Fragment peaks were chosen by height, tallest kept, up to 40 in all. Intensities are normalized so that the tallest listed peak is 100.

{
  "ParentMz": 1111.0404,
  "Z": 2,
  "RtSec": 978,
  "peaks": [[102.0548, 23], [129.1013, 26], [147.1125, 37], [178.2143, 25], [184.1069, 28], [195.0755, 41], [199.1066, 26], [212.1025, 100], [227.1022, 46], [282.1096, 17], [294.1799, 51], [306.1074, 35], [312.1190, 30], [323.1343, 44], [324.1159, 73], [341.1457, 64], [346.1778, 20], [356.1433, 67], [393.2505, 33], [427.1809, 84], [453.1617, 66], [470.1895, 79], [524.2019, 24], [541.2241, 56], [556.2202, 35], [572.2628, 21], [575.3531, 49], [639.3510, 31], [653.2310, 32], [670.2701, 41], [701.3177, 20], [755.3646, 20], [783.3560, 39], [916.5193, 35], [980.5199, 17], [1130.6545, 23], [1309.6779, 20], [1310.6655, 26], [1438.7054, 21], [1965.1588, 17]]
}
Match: NPEEAELEDTLNQVM[Oxidation]VVFK (confidence 0.99)
Chemical formula: C96H153N23O35S; Monoisotopic mass: 2220.0620 Da; Explained intensity: 86%; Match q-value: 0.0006
Peaks accounted for: 102.0548 (imm. E), 129.1013 (y1-H2O), 147.1125 (y1), 184.1069 (a2), 195.0755 (b2-NH3), 199.1066 (int PE-CO), 212.1025 (b2), 227.1022 (int PE), 294.1799 (y2), 323.1343 (b3-H2O), 324.1159 (b3-NH3), 341.1457 (b3), 346.1778 (int VM[Oxidation]V), 356.1433 (int PEE), 393.2505 (y3), 427.1809 (int PEEA), 453.1617 (b4-NH3), 470.1895 (b4), 524.2019 (b5-NH3), 541.2241 (b5), 556.2202 (int PEEAE), 575.3531 (y5-CH4SO), 639.3510 (y5), 653.2310 (b6-NH3), 670.2701 (b6), 783.3560 (b7), 916.5193 (y8-CH4SO), 980.5199 (y8), 1130.6545 (y10-CH4SO), 1309.6779 (y11), 1438.7054 (y12)

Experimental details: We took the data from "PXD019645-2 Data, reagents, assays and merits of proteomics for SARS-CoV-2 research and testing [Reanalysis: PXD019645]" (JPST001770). Protein cleavage by trypsin. Acquisition was done on Orbitrap Fusion Lumos.